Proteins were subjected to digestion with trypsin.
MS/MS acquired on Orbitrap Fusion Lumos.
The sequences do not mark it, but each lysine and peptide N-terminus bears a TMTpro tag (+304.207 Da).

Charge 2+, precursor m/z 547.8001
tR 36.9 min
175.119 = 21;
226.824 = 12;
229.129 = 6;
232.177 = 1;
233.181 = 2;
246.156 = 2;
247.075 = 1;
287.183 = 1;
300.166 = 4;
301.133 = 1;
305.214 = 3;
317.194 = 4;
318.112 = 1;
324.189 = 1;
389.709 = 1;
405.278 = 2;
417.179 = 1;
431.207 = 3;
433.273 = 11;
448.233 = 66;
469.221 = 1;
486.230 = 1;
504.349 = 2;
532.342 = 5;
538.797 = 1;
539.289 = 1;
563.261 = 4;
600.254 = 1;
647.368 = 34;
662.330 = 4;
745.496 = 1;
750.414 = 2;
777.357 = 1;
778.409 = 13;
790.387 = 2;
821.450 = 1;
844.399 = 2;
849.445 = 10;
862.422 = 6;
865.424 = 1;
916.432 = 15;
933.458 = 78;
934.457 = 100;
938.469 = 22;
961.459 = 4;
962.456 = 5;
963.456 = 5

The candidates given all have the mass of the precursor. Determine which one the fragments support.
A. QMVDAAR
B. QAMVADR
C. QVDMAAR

C
Matches (b and y ions) = 7 for A, 3 for B and 11 for C.

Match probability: 99%
Ion assignments: 448.23 is y4; 647.37 is b3; 175.12 is y1; 778.41 is b4; 433.27 is b1; 849.45 is b5; 229.13 is y2-NH3; 532.34 is b2; 563.26 is y5; 300.17 is y3-NH3; 317.19 is y3; 662.33 is y6; 305.21 is intact tag; 431.21 is y4-NH3; 246.16 is y2; 750.41 is a4; 405.28 is a1; 504.35 is a2; 821.45 is a5; 417.18 is internal-VDMA; 539.29 is p-NH3++; 318.11 is internal-DMA; 538.80 is p-H2O++; 247.08 is internal-DM